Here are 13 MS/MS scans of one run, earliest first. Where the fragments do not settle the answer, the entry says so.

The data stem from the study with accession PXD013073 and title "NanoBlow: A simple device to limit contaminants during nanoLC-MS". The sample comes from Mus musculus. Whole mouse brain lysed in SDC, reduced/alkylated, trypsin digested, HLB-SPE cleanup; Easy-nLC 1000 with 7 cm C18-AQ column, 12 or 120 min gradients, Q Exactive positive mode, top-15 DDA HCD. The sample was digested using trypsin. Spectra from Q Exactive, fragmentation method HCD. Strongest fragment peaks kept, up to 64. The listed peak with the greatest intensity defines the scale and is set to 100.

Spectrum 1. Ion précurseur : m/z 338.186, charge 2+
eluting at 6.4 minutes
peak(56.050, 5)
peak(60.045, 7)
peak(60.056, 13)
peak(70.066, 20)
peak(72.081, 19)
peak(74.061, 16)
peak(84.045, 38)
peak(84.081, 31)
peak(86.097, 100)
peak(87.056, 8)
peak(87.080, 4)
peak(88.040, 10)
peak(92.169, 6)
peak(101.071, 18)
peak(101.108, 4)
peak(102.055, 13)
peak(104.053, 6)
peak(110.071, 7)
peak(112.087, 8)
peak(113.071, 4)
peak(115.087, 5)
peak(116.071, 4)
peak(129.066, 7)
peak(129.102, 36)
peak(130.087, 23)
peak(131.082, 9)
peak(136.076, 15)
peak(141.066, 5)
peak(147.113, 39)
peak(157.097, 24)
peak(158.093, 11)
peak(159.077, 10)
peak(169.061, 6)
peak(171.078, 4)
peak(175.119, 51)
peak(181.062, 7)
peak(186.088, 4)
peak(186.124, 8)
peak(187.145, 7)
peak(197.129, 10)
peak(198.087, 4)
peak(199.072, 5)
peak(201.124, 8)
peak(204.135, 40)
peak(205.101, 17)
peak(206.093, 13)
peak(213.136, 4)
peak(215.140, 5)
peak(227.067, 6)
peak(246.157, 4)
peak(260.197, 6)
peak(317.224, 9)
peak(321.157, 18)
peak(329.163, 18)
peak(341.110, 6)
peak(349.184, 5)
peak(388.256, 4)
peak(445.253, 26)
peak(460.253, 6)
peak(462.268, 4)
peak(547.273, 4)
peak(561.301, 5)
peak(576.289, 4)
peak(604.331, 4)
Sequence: ASEAAVK - 0.90
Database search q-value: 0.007
Ions assigned:
y(1) 147.113
E-18 immonium 84.045
y(1)-18 129.102
K-17 immonium 84.081
y(1)-17 130.087
V immonium 72.081
E immonium 102.055
b(2) 159.077
a(2) 131.082
S immonium 60.045
b(2)-18 141.066
y(6) 604.331
y(4) 388.256
K immonium 101.108

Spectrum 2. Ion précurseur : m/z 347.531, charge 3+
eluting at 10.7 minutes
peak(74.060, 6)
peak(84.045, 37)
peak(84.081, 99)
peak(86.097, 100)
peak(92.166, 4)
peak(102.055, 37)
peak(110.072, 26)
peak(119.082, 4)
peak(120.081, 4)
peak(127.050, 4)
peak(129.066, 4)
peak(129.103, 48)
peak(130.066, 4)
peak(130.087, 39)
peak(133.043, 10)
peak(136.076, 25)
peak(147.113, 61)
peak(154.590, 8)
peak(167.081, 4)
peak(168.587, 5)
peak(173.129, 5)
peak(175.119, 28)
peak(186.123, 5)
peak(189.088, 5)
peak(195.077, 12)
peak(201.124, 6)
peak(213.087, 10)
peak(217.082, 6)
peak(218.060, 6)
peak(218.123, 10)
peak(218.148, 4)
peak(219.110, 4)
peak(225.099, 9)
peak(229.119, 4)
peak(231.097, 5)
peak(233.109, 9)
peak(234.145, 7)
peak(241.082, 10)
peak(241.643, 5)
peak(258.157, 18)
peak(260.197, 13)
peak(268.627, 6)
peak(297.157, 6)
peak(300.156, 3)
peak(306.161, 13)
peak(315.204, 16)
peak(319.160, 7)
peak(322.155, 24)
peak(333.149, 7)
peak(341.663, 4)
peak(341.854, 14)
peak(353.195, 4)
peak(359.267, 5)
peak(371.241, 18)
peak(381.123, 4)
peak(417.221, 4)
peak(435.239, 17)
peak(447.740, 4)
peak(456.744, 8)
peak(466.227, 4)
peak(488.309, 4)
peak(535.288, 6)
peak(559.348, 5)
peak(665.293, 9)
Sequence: KSHEAEVLK - 0.99
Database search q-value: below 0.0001
Protein match: Stathmin (Stmn1, P54227)
Ions assigned:
L/I immonium 86.097
K-17 immonium 84.081
y(1) 147.113
y(1)-18 129.103
y(1)-17 130.087
E immonium 102.055
E-18 immonium 84.045
H immonium 110.072
precursor-17^3 341.854
y(2) 260.197
b(6)-17 665.293
b(4)-17^2 233.109
y(8)^2 456.744
b(6)-17^2 333.149
y(1)^2 74.060
b(5)-17^2 268.627
b(3)-17^2 168.587
y(5) 559.348
y(3) 359.267
y(4) 488.309
b(8)^2 447.740
b(6)^2 341.663
b(3) 353.195
internal AEV 300.156

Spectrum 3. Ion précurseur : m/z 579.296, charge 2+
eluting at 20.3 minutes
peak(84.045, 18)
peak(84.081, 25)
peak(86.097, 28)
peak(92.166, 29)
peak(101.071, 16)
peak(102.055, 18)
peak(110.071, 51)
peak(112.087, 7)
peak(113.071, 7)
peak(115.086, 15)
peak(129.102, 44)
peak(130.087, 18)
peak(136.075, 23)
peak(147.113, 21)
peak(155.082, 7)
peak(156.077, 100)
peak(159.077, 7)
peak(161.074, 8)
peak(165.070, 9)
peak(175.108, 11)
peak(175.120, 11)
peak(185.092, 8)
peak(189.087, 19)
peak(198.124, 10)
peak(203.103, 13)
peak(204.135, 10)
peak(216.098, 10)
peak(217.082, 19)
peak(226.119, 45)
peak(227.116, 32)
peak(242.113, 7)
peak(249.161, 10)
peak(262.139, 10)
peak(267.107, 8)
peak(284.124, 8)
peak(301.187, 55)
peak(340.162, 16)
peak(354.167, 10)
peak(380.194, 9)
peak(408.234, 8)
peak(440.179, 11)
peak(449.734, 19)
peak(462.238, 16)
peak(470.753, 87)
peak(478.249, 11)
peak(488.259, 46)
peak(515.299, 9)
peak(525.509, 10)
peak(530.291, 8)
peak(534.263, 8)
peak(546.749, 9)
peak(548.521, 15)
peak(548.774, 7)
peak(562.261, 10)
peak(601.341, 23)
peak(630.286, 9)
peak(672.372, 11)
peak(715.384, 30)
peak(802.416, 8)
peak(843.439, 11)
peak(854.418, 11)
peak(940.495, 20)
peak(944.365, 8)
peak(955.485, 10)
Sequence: TTGPEASGGVPGK - 0.99
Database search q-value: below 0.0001
Protein match: Copine-5 (Cpne5, E9Q1V2)
Ions assigned:
y(3) 301.187
y(1)-18 129.102
K-17 immonium 84.081
y(7) 601.341
y(1) 147.113
y(10)^2 449.734
y(1)-17 130.087
E-18 immonium 84.045
E immonium 102.055
b(2) 203.103
a(2) 175.108
y(11)^2 478.249
y(8) 672.372
y(2) 204.135
y(11) 955.485
b(2)-18 185.092
b(3)-18 242.113

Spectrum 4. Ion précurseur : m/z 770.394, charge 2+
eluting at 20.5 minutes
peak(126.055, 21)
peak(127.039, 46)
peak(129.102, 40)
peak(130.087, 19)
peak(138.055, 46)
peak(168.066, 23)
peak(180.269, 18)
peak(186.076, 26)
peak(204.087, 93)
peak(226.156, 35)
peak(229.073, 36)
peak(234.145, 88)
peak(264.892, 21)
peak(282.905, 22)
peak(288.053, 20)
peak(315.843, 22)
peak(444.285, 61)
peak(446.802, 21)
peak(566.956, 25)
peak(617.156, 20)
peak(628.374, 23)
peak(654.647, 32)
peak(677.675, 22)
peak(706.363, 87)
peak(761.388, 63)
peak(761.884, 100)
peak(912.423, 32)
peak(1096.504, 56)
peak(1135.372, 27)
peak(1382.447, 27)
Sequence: KPGNNEGSGAPSPLSK - 0.90
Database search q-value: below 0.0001
Protein match: Clathrin coat assembly protein AP180 (Snap91, Q61548)
Ions assigned:
precursor-17^2 761.884
y(2) 234.145
precursor-18^2 761.388
y(4) 444.285
b(12) 1096.504
y(1)-18 129.102
b(2) 226.156
b(10) 912.423
y(6) 628.374
y(1)-17 130.087

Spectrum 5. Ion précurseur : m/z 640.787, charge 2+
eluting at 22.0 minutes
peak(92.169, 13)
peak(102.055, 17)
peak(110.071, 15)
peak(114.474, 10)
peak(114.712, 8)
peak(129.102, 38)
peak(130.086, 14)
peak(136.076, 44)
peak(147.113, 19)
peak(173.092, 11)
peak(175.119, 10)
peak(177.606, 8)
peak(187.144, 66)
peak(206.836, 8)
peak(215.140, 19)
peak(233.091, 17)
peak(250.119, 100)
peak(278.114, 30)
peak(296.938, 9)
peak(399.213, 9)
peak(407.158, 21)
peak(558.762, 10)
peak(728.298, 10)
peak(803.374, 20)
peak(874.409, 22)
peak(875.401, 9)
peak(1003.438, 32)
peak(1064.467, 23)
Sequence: NYEASMSHVDK - 0.90
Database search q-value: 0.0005
Protein match: Inositol polyphosphate-5-phosphatase A (Inpp5a, Q7TNC9)
Ions assigned:
a(2) 250.119
Y immonium 136.076
y(1)-18 129.102
b(2) 278.114
y(8) 874.409
b(3) 407.158
y(7) 803.374
y(1) 147.113
E immonium 102.055
H immonium 110.071
y(1)-17 130.086

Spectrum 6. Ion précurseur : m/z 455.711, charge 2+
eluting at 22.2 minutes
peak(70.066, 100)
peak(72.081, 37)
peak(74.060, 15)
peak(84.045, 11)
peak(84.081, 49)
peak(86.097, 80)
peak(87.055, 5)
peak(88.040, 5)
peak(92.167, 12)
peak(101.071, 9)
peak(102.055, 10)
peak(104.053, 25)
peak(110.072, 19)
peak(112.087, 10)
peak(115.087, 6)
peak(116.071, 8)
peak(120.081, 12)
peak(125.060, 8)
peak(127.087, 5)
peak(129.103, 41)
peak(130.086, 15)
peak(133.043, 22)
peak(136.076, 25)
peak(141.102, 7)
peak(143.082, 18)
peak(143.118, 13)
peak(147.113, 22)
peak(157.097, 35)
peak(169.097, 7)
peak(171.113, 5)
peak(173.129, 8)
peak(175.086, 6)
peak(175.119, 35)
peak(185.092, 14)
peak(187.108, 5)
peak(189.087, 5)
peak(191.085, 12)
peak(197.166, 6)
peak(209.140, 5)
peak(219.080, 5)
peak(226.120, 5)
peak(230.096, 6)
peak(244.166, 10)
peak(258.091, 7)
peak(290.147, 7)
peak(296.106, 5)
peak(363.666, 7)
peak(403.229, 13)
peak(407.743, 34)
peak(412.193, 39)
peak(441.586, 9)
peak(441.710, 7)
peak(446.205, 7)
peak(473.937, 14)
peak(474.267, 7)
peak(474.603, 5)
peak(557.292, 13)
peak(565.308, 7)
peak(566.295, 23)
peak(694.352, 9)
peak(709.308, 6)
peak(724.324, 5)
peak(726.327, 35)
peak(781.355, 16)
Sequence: SPC[Carbamidomethyl]YIDR - 0.99
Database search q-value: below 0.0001
Ions assigned:
P immonium 70.066
L/I immonium 86.097
y(6)^2 412.193
a(2) 157.097
y(5) 726.327
y(1) 175.119
Y immonium 136.076
y(4) 566.295
C(cam) immonium 133.043
b(2) 185.092
y(3) 403.229
R-17 immonium 112.087
internal PC[Carbamidomethyl] 258.091
y(2) 290.147
y(5)^2 363.666
internal PC[Carbamidomethyl]-28 230.096
D immonium 88.040

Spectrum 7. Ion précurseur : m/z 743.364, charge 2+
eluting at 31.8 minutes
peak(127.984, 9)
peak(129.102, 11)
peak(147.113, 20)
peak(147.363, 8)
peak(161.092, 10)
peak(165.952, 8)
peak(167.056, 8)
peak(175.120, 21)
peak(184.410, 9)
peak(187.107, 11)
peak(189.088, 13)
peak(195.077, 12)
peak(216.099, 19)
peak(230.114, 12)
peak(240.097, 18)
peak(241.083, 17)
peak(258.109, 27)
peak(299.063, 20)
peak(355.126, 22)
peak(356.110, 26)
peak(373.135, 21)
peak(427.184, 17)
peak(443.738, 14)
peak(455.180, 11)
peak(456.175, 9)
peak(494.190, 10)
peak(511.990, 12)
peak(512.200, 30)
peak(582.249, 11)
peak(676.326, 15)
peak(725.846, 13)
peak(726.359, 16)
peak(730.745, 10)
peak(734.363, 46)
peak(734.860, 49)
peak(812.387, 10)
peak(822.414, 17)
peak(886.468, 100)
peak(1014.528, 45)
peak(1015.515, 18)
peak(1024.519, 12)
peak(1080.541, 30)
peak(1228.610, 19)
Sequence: QEDVGAPLEQSGQK - 0.90
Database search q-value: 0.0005
Protein match: Epidermal growth factor receptor kinase substrate 8-like protein 2 (Eps8l2, Q99K30)
Ions assigned:
y(8) 886.468
precursor-17^2 734.860
precursor-18^2 734.363
y(10) 1014.528
b(5)-17 512.200
b(2) 258.109
b(3)-17 356.110
b(3)-18 355.126
b(3) 373.135
y(1) 147.113
y(12) 1228.610
internal QS 216.099
b(2)-18 240.097
b(2)-17 241.083
y(6) 676.326
y(8)^2 443.738
a(2) 230.114
b(4)-17 455.180
b(6)-18 582.249
y(1)-18 129.102

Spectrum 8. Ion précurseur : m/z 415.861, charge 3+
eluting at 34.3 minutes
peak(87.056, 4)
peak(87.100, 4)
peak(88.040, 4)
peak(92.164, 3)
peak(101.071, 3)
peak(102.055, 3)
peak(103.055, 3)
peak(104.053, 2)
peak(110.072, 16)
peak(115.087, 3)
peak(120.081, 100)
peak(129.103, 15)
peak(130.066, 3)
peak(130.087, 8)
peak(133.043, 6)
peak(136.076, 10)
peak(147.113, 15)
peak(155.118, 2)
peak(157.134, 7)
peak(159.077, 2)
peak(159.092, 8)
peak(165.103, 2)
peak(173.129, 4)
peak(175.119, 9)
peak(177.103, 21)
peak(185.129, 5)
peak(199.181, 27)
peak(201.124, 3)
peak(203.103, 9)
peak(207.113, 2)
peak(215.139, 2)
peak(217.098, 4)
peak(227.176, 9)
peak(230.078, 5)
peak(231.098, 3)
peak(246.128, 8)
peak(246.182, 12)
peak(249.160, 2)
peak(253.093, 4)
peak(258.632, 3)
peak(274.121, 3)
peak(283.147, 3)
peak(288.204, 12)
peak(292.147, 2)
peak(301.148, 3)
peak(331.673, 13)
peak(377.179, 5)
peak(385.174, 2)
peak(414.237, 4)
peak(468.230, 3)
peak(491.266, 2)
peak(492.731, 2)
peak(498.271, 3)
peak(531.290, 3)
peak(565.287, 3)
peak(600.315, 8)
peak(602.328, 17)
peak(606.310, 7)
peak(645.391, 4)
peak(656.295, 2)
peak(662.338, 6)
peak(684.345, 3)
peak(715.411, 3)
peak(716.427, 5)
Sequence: FNDNAWHDVK - 0.99
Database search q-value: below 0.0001
Ions assigned:
F immonium 120.081
H immonium 110.072
y(1)-18 129.103
y(1) 147.113
y(2) 246.182
W immonium 159.092
y(1)-17 130.087
N immonium 87.056
D immonium 88.040
y(4) 498.271
y(5) 684.345
y(8)^2 492.731

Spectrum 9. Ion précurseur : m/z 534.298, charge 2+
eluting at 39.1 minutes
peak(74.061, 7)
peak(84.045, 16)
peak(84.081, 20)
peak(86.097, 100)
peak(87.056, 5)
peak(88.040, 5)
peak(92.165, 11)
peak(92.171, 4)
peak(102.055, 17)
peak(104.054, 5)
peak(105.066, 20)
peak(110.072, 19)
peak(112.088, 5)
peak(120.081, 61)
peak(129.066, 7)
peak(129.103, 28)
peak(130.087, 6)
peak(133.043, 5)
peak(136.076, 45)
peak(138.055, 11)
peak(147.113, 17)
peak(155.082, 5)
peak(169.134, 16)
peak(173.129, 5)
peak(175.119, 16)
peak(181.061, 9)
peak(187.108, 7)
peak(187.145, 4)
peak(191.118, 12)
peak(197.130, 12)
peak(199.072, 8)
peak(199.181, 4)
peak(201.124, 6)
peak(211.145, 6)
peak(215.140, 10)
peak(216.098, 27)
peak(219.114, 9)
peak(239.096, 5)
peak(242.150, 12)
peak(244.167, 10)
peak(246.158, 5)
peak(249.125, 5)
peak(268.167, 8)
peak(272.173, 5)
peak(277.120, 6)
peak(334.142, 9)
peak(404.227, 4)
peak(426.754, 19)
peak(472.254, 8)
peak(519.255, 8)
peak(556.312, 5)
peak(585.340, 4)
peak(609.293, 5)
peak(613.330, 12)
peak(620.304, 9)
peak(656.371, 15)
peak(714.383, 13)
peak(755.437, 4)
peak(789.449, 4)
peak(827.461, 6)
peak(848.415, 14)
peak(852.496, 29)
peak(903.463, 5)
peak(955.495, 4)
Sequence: SQPVALPEAR - 0.99
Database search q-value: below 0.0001
Protein match: [F-actin]-monooxygenase MICAL3 (Mical3, Q8CJ19)
Ions assigned:
L/I immonium 86.097
y(8) 852.496
b(2) 216.098
y(8)^2 426.754
E immonium 102.055
E-18 immonium 84.045
y(1) 175.119
y(6) 656.371
y(4) 472.254
internal PVA 268.167
b(2)-17 199.072
y(2) 246.158
R-17 immonium 112.088
y(7) 755.437
y(5) 585.340
Probably co-isolated: FADLTDAASR, 2+, precursor 533.76. Ions: b(2) 219.114, b(3) 334.142, y(4) 404.227, y(5) 519.255, y(6) 620.304, y(8) 848.415

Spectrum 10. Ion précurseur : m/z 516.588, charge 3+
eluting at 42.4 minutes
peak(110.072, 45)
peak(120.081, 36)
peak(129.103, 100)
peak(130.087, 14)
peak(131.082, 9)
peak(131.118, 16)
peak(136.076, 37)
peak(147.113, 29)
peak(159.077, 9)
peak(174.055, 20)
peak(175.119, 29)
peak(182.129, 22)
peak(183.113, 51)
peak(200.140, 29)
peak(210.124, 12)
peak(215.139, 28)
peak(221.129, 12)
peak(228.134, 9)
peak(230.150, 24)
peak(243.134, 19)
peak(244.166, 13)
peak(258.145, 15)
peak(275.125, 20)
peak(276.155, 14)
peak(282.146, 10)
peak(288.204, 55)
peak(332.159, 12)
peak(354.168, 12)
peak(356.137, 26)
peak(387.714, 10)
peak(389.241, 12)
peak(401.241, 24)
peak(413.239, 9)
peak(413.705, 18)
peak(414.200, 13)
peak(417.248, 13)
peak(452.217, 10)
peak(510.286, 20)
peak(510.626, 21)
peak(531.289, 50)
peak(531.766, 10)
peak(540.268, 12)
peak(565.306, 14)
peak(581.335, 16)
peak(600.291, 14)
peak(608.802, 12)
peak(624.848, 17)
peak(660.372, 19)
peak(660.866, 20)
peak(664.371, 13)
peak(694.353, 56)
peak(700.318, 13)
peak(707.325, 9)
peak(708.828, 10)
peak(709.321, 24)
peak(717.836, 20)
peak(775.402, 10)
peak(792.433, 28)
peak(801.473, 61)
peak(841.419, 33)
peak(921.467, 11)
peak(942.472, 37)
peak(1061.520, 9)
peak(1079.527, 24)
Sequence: LGFSNSNPAQDLER - 0.55 or none of these - 0.45
Ions assigned:
y(8) 942.472
F immonium 120.081
y(1) 175.119
y(13)-17^2 709.321
y(13)^2 717.836
y(3) 417.248
y(13)-18^2 708.828

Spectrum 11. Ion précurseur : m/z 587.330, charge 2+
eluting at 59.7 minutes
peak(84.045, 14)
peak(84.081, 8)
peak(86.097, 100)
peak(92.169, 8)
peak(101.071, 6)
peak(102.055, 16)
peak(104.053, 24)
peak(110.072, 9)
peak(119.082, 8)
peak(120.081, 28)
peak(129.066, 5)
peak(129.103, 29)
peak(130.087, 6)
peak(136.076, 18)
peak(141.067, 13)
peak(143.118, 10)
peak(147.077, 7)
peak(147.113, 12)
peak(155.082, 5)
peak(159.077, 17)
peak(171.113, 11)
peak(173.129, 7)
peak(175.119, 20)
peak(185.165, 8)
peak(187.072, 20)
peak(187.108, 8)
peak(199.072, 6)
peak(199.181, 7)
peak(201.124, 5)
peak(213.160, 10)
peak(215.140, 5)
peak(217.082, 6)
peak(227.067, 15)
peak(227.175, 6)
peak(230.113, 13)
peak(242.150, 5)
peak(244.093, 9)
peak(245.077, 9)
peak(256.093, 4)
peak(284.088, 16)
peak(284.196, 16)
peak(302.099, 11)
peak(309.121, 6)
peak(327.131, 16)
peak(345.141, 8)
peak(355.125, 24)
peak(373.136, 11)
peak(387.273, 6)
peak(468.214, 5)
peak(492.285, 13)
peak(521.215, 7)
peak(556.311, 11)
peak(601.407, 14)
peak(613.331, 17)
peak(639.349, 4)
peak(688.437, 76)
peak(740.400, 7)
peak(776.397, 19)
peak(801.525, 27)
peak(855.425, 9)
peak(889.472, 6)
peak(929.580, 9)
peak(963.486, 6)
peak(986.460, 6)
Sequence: EDGAISTIVLR - 0.99
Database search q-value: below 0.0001
Ions assigned:
L/I immonium 86.097
y(6) 688.437
y(7) 801.525
b(4)-18 355.125
y(1) 175.119
b(3)-18 284.088
a(1) 102.055
b(2)-18 227.067
y(5) 601.407
E-18 immonium 84.045
b(4) 373.136
b(3) 302.099
internal IV 213.160
y(9) 929.580
b(2) 245.077
internal DGA 244.093
a(4) 345.141
internal IV-28 185.165
internal IS-28 173.129
internal GA-28 101.071
y(3) 387.273
a(2) 217.082
internal IS 201.124
internal GA 129.066
b(5)-18 468.214
internal GAI 242.150
internal TI 215.140
Probably co-isolated: GEMDTFPTFK, 2+, precursor 586.77. Ions: y(1) 147.113, b(2) 187.072, y(4) 492.285, y(5) 639.349, y(6) 740.400, y(7) 855.425

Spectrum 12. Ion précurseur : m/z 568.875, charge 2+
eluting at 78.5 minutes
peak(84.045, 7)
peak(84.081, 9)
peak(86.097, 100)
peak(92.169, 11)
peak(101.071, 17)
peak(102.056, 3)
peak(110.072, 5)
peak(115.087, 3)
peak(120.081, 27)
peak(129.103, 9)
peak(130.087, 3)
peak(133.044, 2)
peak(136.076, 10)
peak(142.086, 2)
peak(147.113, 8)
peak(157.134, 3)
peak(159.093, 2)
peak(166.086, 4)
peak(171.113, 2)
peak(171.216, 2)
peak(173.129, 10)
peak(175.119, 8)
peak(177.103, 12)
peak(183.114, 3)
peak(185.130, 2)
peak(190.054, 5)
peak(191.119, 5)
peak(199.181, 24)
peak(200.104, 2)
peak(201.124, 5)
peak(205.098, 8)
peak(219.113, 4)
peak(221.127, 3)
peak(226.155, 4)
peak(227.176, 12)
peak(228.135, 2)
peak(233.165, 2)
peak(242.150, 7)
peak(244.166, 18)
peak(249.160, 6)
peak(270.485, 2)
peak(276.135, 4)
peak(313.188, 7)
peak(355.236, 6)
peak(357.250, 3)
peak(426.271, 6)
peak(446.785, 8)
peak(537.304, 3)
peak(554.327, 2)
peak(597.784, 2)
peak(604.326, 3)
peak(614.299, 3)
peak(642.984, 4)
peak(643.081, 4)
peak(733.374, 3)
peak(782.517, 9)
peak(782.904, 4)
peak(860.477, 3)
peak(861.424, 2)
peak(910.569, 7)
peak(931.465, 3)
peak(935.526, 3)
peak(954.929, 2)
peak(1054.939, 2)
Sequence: ILQAIQLLPK - 0.99
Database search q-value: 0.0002
Protein match: Ankyrin repeat and sterile alpha motif domain-containing protein 1B (Anks1b, Q8BIZ1)
Ions assigned:
L/I immonium 86.097
a(2) 199.181
y(2) 244.166
Q immonium 101.071
b(2) 227.176
y(7) 782.517
K-17 immonium 84.081
y(1)-18 129.103
y(1) 147.113
Q-17 immonium 84.045
y(8) 910.569
internal LQ 242.150
internal LQA 313.188
b(3) 355.236
b(4) 426.271
y(2)-18 226.155
internal AI-28 157.134
y(1)-17 130.087
y(3) 357.250
internal AI 185.130
internal QA 200.104

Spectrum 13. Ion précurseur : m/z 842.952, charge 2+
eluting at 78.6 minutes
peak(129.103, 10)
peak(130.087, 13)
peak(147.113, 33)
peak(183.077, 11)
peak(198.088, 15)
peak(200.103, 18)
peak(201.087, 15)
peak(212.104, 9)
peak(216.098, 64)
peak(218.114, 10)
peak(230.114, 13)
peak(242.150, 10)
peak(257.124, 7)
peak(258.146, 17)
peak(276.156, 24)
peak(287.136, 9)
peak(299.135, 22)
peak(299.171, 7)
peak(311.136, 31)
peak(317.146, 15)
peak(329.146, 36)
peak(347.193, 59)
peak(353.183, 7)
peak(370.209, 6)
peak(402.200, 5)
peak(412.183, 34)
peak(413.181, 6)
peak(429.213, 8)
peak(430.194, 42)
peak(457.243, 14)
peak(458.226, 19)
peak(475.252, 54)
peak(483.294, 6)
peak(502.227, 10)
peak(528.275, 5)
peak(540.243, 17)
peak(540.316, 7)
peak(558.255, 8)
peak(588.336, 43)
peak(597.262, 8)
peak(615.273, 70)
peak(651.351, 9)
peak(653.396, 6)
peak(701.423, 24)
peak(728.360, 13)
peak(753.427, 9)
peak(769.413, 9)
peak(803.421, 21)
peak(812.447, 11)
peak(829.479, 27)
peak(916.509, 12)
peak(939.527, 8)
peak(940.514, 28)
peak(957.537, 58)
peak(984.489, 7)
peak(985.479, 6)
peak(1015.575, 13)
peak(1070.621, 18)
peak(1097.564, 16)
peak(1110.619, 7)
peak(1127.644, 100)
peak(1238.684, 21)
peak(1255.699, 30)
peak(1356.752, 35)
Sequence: [Acetyl]-ASQTQGIQQLLQAEK - 0.99
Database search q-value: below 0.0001
Protein match: V-type proton ATPase subunit G 2 (Atp6v1g2, Q9WTT4)
Ions assigned:
y(10) 1127.644
b(6) 615.273
internal SQ 216.098
y(3) 347.193
y(8) 957.537
y(4) 475.252
y(5) 588.336
b(4) 430.194
b(3) 329.146
y(12) 1356.752
b(4)-18 412.183
y(1) 147.113
b(3)-18 311.136
y(11) 1255.699
y(8)-17 940.514
y(7) 829.479
y(2) 276.156
y(6) 701.423
internal SQT-18 299.135
y(11)-17 1238.684
y(4)-17 458.226
internal QA 200.103
y(9) 1070.621
b(5)-18 540.243
y(2)-18 258.146
b(10) 1097.564
internal SQT 317.146
internal SQ-18 198.088
b(2) 201.087
y(4)-18 457.243
internal QT 230.114
b(7) 728.360
y(1)-17 130.087
b(2)-18 183.077
y(7)-17 812.447
internal IQ 242.150
y(1)-18 129.103
internal QT-18 212.104
internal TQG 287.136
b(6)-18 597.262
b(5) 558.255
y(8)-18 939.527
internal QQ 257.124
y(10)-17 1110.619
internal QGI 299.171
internal IQQ 370.209
internal IQQL 483.294
a(4) 402.200